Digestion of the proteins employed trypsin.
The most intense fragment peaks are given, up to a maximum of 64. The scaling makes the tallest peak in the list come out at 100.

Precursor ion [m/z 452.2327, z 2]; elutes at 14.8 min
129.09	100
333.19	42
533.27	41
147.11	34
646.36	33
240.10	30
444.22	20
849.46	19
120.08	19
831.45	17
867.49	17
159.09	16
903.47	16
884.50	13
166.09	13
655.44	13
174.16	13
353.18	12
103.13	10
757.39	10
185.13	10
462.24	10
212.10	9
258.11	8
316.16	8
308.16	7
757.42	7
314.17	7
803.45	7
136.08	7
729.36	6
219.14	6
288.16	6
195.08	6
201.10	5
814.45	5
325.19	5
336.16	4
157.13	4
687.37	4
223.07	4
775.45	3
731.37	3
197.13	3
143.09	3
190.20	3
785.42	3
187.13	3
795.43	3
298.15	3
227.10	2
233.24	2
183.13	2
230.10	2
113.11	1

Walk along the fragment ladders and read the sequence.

The precursor m/z of 452.2327 at charge 2+ translates to a neutral mass of 902.451 Da.

y ladder, starting at 19.018 for water plus a proton, read from the C-terminus:
y1 147.11: +128.09 = K
y2 333.19: +186.08 = W
y3 462.24: +129.05 = E
y4 533.27: +71.03 = A
y5 646.36: +113.09 = L/I
Taking the last y ion from MH+ leaves 257.10 = maybe A + W, or E + Q; order not shown

From these steps alone: [gap 257.10]LAEWK. L = Leu or Ile.

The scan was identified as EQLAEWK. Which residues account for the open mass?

Gap 257.10 -> EQ (257.101)
Peptide mass: 902.450 Da (calculated).

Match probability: 0.99
Fragment annotation: 147.11 (y(1)), 333.19 (y(2)), 462.24 (y(3)), 533.27 (y(4)), 646.36 (y(5)), 258.11 (b(2)), 444.22 (y(3)-18), 757.39 (y(6)-17), 240.10 (b(2)-18), 353.18 (b(3)-18), 314.17 (int LAE), 159.09 (imm(W))